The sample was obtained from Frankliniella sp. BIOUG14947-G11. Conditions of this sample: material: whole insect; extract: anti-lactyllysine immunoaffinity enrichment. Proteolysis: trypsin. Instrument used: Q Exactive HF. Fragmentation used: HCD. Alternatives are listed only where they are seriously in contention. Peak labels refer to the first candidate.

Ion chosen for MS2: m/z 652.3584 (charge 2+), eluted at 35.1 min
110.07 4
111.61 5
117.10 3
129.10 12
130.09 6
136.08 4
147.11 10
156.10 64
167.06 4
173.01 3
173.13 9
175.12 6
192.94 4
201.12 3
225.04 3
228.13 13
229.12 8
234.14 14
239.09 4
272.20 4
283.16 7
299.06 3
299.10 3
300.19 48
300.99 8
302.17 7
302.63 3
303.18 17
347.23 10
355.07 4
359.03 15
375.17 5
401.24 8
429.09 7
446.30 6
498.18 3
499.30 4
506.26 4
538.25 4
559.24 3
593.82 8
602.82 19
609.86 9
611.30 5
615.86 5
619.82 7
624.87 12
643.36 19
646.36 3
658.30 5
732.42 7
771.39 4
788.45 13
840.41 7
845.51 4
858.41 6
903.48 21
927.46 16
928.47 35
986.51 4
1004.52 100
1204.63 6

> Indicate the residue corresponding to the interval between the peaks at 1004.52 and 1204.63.
The difference is 200.11, which corresponds to lysine (K) with lactylation, residue mass 200.12.

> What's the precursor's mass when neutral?
1302.702 Da, found by subtracting 1.00728 from the m/z and multiplying the difference by 2.

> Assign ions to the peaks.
[(147.11, "y1"), (234.14, "y2"), (347.23, "y3"), (446.30, "y4"), (788.45, "y8"), (903.48, "y9"), (1004.52, "y10"), (1204.63, "y11"), (602.82, "y11++"), (300.19, "b2"), (401.24, "b3"), (858.41, "b8"), (129.10, "y1-H2O"), (130.09, "y1-NH3"), (986.51, "y10-H2O"), (593.82, "y11-H2O++"), (283.16, "b2-NH3"), (840.41, "b8-H2O"), (272.20, "a2"), (643.36, "prec-H2O++"), (173.13, "int(LS-CO)"), (201.12, "int(LS)"), (302.17, "int(K[+72.0211]T)")]

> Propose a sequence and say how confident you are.
  VK[+72.0211]TDGADVVLSK (prob. 90%)